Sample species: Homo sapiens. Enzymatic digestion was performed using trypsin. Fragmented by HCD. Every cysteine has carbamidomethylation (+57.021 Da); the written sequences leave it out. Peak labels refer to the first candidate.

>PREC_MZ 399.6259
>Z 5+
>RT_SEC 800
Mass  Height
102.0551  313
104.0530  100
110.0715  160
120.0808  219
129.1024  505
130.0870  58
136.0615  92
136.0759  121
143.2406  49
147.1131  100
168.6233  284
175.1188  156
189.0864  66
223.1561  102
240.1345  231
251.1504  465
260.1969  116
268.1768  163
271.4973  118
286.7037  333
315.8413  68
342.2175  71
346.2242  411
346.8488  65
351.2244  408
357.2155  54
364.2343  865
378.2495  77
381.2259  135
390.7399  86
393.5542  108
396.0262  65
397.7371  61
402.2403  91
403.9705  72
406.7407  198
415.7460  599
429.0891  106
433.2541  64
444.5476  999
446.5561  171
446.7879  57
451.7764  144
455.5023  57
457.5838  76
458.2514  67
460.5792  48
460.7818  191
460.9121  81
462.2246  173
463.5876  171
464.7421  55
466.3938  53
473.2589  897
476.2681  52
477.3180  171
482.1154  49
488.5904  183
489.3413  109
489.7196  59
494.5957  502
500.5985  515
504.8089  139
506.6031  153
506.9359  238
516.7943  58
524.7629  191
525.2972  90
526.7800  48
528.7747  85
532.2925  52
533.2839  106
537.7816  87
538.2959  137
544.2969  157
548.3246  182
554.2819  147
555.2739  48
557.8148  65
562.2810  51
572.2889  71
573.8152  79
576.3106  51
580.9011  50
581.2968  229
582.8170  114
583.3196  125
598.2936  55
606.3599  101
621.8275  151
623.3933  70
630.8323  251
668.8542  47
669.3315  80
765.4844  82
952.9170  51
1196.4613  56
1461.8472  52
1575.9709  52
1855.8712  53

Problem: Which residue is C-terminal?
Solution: R, arginine.

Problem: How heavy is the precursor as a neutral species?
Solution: In daltons, 1993.093, from (m/z − 1.00728) × 5.

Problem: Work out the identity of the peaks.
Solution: y7²⁺ at 473.26; b3 at 364.23; y6²⁺ at 415.75; b2 at 251.15; b3-H2O at 346.22; y5²⁺ at 351.22; y4²⁺ at 286.70; Imm-E at 102.06; y10²⁺ at 630.83; y12³⁺ M+1 at 506.94; y9²⁺ at 581.30; y6-H2O²⁺ at 406.74; b8²⁺ at 460.78; y11³⁺ at 463.59; b4 at 477.32; Imm-H at 110.07; y13³⁺ at 544.30; y1 at 175.12; y12³⁺ at 506.60; y10-H2O²⁺ at 621.83; b8-H2O²⁺ at 451.78; b10²⁺ M+1 at 583.32; b10²⁺ at 582.82; a2 at 223.16; b5 at 606.36; y8²⁺ at 537.78; y8-H2O²⁺ at 528.77; b10-H2O²⁺ at 573.82; y9-H2O²⁺ at 572.29; y5-H2O²⁺ at 342.22; y7³⁺ at 315.84; precursor-H2O⁵⁺ at 396.03; b9-NH3²⁺ at 516.79; y7-NH3²⁺ at 464.74; int. EKV at 357.22

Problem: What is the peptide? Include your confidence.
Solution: HLILEKVSEDEELRKR - high, 99%

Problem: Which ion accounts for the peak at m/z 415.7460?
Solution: The identity of the m/z 415.7460 peak is y6²⁺: the last 6 residues (EELRKR), charge 2+.

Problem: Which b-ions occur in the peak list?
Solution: b2, b3, b4, b5, b8 and b10.